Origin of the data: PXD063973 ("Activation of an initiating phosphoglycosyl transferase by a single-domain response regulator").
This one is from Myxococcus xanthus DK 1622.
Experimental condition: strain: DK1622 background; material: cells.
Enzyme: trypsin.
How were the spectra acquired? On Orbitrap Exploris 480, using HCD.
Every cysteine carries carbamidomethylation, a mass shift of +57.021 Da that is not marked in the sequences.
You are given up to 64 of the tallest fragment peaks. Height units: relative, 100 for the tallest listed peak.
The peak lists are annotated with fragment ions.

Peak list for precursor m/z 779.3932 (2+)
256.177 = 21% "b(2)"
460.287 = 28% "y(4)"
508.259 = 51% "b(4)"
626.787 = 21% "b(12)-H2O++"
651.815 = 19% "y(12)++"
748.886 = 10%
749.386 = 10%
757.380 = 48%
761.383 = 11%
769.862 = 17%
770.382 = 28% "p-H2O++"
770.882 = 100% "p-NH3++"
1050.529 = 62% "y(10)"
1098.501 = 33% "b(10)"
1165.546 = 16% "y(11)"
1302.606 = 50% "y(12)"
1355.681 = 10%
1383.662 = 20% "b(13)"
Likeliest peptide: VRHDTAMTGEATLR, fairly high
Modifications: none; Elemental formula: C63H108N22O22S; Precursor error: -0.7 ppm; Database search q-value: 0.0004; Stretches of unproven order: V1-R2, T5-E10, A11-L13